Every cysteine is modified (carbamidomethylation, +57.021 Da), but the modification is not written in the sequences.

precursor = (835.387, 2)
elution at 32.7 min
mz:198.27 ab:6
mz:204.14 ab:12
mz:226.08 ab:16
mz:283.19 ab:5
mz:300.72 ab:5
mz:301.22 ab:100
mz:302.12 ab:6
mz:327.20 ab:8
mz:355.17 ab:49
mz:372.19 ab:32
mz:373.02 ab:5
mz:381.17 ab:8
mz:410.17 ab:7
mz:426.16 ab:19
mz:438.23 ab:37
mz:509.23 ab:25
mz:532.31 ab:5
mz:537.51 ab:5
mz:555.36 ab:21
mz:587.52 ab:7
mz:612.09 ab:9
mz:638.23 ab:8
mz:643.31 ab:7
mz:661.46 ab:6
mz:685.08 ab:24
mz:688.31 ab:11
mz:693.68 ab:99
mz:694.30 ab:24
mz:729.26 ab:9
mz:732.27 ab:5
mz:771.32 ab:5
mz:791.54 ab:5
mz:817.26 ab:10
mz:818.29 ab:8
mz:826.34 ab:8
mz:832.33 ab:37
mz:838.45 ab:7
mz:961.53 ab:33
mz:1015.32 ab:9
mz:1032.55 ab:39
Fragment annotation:
  204.14 y2
  301.22 y3
  372.19 y4
  688.31 y7
  832.33 y9
  961.53 y10
  1032.55 y11
  693.68 y15²⁺
  729.26 y16²⁺
  381.17 b4
  438.23 b5
  509.23 b6
  638.23 b7
  838.45 b9
  283.19 y3-H2O
  355.17 y4-NH3
  410.17 a5
  826.34 prec-H2O²⁺
  373.02 y4 13C
Top candidate: (-17.03)-QTAPGAEAEGSTSQAPGK (very strong, 99%)
Modifications: cyclisation to pyroglutamate on the N-terminus
Chemical formula: C68H108N20O29
Matched intensity: 72%
Backbone bonds with an ion: 12 of 17
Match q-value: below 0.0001
Neutral mass: 1668.759 Da
Residues the ladder does not order: Q1-T2, G10-S11, T12-Q14, G17-K18

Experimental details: The sample was taken from Mus musculus. Recorded for this sample: material: oncogene-expressing (E1A, HRas G12V) mouse embryonic fibroblasts; genotype: Rnf144b knockdown (shRNA); medium: DMEM with 10% FBS. Proteolysis: trypsin. Acquisition: HCD on Orbitrap Eclipse. Fragment tolerance: 0.5 m/z.